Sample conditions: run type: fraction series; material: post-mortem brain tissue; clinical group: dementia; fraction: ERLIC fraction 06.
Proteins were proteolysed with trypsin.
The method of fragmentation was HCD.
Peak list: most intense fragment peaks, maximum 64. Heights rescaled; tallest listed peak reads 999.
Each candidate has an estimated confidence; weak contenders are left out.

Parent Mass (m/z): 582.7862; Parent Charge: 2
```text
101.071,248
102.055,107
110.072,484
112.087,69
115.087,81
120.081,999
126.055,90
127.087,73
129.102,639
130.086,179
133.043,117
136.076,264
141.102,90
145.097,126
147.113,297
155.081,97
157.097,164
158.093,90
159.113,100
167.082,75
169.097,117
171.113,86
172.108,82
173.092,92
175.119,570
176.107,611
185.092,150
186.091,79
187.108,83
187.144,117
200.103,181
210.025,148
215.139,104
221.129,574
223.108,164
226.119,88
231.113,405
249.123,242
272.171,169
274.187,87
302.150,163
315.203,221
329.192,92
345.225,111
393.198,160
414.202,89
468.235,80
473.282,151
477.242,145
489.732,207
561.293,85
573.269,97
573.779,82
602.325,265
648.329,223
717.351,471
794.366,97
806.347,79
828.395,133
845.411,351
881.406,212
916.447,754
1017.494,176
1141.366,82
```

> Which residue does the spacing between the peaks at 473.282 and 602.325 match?
Subtraction gives 129.043, which matches the residue mass of glutamine (Q) with deamidation (129.043).

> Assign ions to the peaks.
175.119	y1
274.187	y2
345.225	y3
473.282	y4
602.325	y5
717.351	y6
845.411	y7
916.447	y8
1017.494	y9
249.123	b2
158.093	y1-NH3
414.202	y7-H2O++
231.113	b2-H2O
302.150	b3-H2O
221.129	a2
573.779	prec-H2O++
145.097	internal TA-CO
155.081	internal TA-H2O
171.113	internal AV
172.108	internal AQ-CO
173.092	internal TA
200.103	internal AQ
101.071	imm Q
112.087	imm R-NH3
120.081	imm F

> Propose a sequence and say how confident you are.
FTAQDQ[Deamidated]QAVR
Estimated probability: 95%
Not ruled out: none close

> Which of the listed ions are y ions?
y1, y2, y3, y4, y5, y6, y7, y8 and y9.

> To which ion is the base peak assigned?
The ion imm F accounts for m/z 120.081: the immonium ion of phenylalanine.

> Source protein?
GTPase IMAP family member 1 (GIMAP1, Q8WWP7), residues 124 to 133.